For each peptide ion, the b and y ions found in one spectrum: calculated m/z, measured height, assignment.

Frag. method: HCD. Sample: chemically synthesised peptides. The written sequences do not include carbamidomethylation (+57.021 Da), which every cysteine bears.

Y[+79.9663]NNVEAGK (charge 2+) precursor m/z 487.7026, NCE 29
* 147.113 / 0.16 y1
* 204.134 / 0.72 y2
* 275.171 / 0.96 y3
* 358.080 / 0.78 b2
* 404.214 / 0.93 y4
* 472.123 / 0.25 b3
* 503.282 / 0.53 y5
* 571.191 / 0.30 b4
* 617.325 / 1.00 y6
* 731.368 / 0.31 y7

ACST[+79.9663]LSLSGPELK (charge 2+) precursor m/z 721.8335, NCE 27
* 147.113 / 0.08 y1
* 232.075 / 0.35 b2
* 260.197 / 0.08 y2
* 319.107 / 0.07 b3
* 486.292 / 0.09 y4
* 500.121 / 0.03 b4
* 543.314 / 0.28 y5
* 613.205 / 0.02 b5
* 630.346 / 0.38 y6
* 686.315 / 0.11 y12++
* 700.237 / 0.04 b6
* 743.430 / 0.33 y7
* 830.462 / 1.00 y8
* 943.546 / 0.18 y9
* 1124.560 / 0.06 y10
* 1211.592 / 0.31 y11
* 1296.554 / 0.02 b12

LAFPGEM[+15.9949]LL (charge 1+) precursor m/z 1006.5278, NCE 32
* 185.128 / 0.03 b2
* 245.186 / 0.02 y2
* 332.197 / 0.02 b3
* 392.221 / 0.06 y3
* 521.264 / 0.01 y4
* 615.314 / 0.05 b6
* 675.338 / 1.00 y6
* 762.349 / 0.05 b7
* 822.407 / 0.22 y7
* 875.433 / 0.02 b8

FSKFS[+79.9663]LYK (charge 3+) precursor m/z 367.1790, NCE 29
* 147.113 / 1.00 y1
* 310.176 / 0.87 y2
* 363.203 / 0.29 b3
* 433.215 / 0.19 y6++
* 476.731 / 0.25 y7++

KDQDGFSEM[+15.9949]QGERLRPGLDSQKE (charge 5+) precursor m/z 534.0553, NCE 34
* 148.060 / 1.00 y1
* 244.129 / 0.14 b2
* 272.622 / 0.07 b5++
* 276.155 / 0.43 y2
* 372.188 / 0.30 b3
* 389.672 / 0.05 b7++
* 487.215 / 0.30 b4
* 491.246 / 0.11 y4
* 495.599 / 0.23 y13+++
* 538.285 / 0.59 y14+++
* 544.236 / 0.77 b5
* 587.297 / 0.36 y15+++
* 630.311 / 0.34 y16+++
* 649.862 / 0.02 y11++
* 659.322 / 0.73 y17+++
* 691.305 / 0.20 b6
* 708.344 / 0.07 y18+++
* 727.352 / 0.05 y19+++
* 778.337 / 0.07 b7
* 806.924 / 0.32 y14++
* 808.380 / 0.05 y21+++

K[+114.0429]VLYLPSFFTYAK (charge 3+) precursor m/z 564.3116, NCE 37
* 147.113 / 0.21 y1
* 218.150 / 0.35 y2
* 342.214 / 0.17 b2
* 381.213 / 0.52 y3
* 455.298 / 0.56 b3
* 480.745 / 0.24 y8++
* 482.261 / 0.55 y4
* 618.361 / 1.00 b4
* 629.329 / 0.53 y5
* 731.445 / 0.60 b5
* 776.398 / 0.48 y6
* 863.430 / 0.80 y7
* 915.530 / 0.04 b7
* 960.483 / 0.63 y8

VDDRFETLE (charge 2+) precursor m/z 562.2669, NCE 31
* 148.060 / 1.00 y1
* 215.103 / 0.11 b2
* 261.145 / 0.37 y2
* 362.192 / 0.04 y3
* 381.674 / 0.04 b6++
* 432.198 / 0.11 b7++
* 486.231 / 0.06 b4
* 633.299 / 0.04 b5
* 762.342 / 0.38 b6
* 794.404 / 0.03 y6
* 863.389 / 0.93 b7
* 909.431 / 0.10 y7
* 976.473 / 0.41 b8
* 1024.458 / 0.14 y8

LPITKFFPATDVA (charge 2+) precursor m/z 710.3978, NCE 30
* 189.123 / 0.20 y2
* 211.144 / 0.29 b2
* 324.228 / 0.09 b3
* 405.198 / 0.04 y4
* 425.276 / 0.05 b4
* 508.302 / 0.05 b9++
* 553.371 / 0.07 b5
* 558.826 / 0.05 b10++
* 573.288 / 0.24 y6
* 616.340 / 1.00 b11++
* 665.874 / 0.05 b12++
* 700.439 / 0.11 b6
* 847.508 / 0.40 b7
* 995.520 / 0.04 y9
* 1015.598 / 0.08 b9
* 1096.567 / 0.12 y10
* 1116.645 / 0.04 b10
* 1209.651 / 0.04 y11
* 1231.672 / 0.39 b11

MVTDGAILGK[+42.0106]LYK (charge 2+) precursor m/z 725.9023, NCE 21
* 147.113 / 0.13 y1
* 231.116 / 0.60 b2
* 310.176 / 0.17 y2
* 332.164 / 0.18 b3
* 423.260 / 0.15 y3
* 447.191 / 0.15 b4
* 504.212 / 0.07 b5
* 571.318 / 0.04 b11++
* 575.249 / 0.30 b6
* 593.366 / 0.11 y4
* 610.848 / 0.56 y11++
* 650.387 / 0.85 y5
* 660.382 / 0.09 y12++
* 688.333 / 0.35 b7
* 763.471 / 0.83 y6
* 801.417 / 0.29 b8
* 858.439 / 0.05 b9
* 876.555 / 0.58 y7
* 947.592 / 0.15 y8
* 1004.614 / 0.35 y9
* 1028.544 / 0.09 b10
* 1119.641 / 0.33 y10
* 1141.629 / 0.09 b11
* 1220.688 / 1.00 y11
* 1304.692 / 0.11 b12
* 1319.757 / 0.04 y12

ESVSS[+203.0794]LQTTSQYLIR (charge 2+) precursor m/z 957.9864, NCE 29
* 175.119 / 0.32 y1
* 217.082 / 0.09 b2
* 288.203 / 0.09 y2
* 401.287 / 0.13 y3
* 403.182 / 0.12 b4
* 564.350 / 0.12 y4
* 692.409 / 0.11 y5
* 779.441 / 0.45 y6
* 880.489 / 0.50 y7
* 981.536 / 0.92 y8
* 1109.595 / 1.00 y9
* 1222.679 / 0.46 y10

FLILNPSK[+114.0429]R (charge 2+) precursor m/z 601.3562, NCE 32
* 175.119 / 0.08 y1
* 261.160 / 0.48 b2
* 301.174 / 0.02 y4++
* 358.196 / 0.02 y5++
* 374.244 / 0.16 b3
* 414.738 / 0.02 y6++
* 504.289 / 0.03 y3
* 601.342 / 1.00 y4
* 715.385 / 0.51 y5
* 828.469 / 0.48 y6
* 941.553 / 0.30 y7

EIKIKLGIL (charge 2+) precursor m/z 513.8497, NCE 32
* 132.102 / 0.50 y1
* 243.134 / 0.12 b2
* 245.186 / 0.18 y2
* 302.207 / 0.03 y3
* 371.229 / 0.03 b3
* 392.786 / 0.54 y7++
* 415.292 / 0.08 y4
* 448.302 / 0.32 b8++
* 449.328 / 0.18 y8++
* 484.313 / 0.09 b4
* 543.386 / 0.71 y5
* 656.471 / 0.76 y6
* 782.513 / 0.06 b7
* 784.565 / 1.00 y7
* 895.598 / 0.10 b8